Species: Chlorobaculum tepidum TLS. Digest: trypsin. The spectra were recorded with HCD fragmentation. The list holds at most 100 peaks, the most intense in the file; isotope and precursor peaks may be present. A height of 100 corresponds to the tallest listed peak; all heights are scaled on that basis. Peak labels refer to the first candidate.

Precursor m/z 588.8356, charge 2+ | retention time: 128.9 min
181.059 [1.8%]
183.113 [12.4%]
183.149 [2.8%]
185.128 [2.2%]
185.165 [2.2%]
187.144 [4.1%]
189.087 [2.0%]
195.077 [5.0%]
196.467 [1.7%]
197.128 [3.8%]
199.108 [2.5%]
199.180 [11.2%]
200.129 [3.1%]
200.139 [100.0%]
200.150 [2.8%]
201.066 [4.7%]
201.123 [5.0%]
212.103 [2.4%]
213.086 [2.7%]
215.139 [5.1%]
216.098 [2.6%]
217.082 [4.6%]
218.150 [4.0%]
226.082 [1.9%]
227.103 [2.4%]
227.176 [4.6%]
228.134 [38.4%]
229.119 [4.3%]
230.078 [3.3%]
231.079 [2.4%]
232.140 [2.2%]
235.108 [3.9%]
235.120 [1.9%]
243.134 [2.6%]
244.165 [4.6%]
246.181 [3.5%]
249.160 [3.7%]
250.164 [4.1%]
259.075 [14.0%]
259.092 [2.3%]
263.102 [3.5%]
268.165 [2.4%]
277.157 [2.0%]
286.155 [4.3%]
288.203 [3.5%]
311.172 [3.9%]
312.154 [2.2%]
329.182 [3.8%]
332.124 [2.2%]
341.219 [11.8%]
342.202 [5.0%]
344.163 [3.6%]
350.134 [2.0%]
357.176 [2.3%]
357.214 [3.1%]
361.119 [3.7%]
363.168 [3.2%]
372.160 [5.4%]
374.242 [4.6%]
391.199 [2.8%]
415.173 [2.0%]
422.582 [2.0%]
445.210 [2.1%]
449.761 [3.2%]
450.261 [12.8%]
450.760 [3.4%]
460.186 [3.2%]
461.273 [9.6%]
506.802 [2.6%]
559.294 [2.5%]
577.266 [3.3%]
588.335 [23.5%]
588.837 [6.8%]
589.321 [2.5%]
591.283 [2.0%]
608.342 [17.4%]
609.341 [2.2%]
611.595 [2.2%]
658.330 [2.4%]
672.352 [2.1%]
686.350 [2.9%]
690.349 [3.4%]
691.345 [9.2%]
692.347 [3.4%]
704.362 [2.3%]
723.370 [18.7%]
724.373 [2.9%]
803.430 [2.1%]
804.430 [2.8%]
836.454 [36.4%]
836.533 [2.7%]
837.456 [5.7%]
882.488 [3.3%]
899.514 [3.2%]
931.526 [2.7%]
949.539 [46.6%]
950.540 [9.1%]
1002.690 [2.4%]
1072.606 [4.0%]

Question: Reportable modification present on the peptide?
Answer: No reportable modification.

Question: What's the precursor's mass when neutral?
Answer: 1175.657 Da; that is (m/z − 1.00728) times 2.

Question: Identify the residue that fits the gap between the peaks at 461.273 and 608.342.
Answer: Delta = 147.069; match: phenylalanine (F) (residue mass 147.068).

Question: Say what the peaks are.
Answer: 246.181 y2, 374.242 y3, 461.273 y4, 608.342 y5, 723.370 y6, 836.454 y7, 949.539 y8, 228.134 b2, 341.219 b3, 803.430 b7, 357.214 y3-NH3, 931.526 y8-H2O, 200.139 a2, 588.837 p++, 199.180 internal II-CO, 201.123 internal ID-CO, 216.098 internal SQ, 227.176 internal II, 229.119 internal ID, 235.108 internal FS, 263.102 internal DF, 332.124 internal DFS-H2O, 342.202 internal IID, 350.134 internal DFS, 363.168 internal FSQ, 609.341 y5 M+1, 724.373 y6 M+1, 837.456 y7 M+1, 950.540 y8 M+1

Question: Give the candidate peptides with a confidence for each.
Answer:
* NIIIDFSQVK, confident

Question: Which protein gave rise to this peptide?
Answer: Anti-anti-sigma factor, putative (CT0972, Q8KDS3), residues 44 to 53.

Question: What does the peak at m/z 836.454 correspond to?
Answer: The signal at m/z 836.454 corresponds to y7, namely the last 7 residues (IDFSQVK), charge 1+.